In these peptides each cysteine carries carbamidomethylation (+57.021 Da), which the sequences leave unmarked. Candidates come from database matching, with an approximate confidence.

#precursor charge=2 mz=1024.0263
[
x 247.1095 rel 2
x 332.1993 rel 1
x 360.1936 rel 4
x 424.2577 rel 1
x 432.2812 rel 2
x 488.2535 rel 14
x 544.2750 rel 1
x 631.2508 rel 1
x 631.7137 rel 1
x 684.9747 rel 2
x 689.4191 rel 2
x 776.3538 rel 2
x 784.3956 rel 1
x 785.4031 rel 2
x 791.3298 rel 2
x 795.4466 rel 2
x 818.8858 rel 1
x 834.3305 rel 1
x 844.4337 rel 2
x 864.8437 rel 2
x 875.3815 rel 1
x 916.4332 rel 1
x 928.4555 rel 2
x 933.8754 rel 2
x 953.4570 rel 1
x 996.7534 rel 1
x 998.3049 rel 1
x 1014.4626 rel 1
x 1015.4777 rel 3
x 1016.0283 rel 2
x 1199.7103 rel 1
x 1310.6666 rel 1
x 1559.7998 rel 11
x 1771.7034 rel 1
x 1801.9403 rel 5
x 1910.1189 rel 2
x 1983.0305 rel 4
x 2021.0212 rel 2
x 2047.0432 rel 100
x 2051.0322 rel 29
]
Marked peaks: 432.2812 y4, 689.4191 y7, 1559.7998 y17, 844.4337 y18(2+), 247.1095 b2, 360.1936 b3, 488.2535 b4, 784.3956 b7, 928.4555 b9, 1015.4777 b10, 424.2577 b4-CH4SO, 332.1993 a3, 2047.0432 p
Best match: M[Oxidation]VLQPQAGSSQGASSGLSVVK (prob. 90%)
Calculated monoisotopic mass: 2046.0416 Da
Precursor mass error: -1.7 ppm
Bonds covered: 8 of 20
Order not fixed by the main ion series: M1-V2, P5-A7, G8-S9, Q11-S14, S15-L17, S18-K21

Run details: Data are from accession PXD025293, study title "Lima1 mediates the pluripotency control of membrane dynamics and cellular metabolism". The sample was taken from Mus musculus. Sample conditions: treatment: proximity-dependent biotinylation of Lima1 interactors; extract: anti-biotin antibody enrichment of biotinylated peptides. The protein sample was treated with trypsin for digestion. Data acquired on timsTOF Pro. Where isotope peaks gave a fragment's charge, it was converted to its singly charged m/z.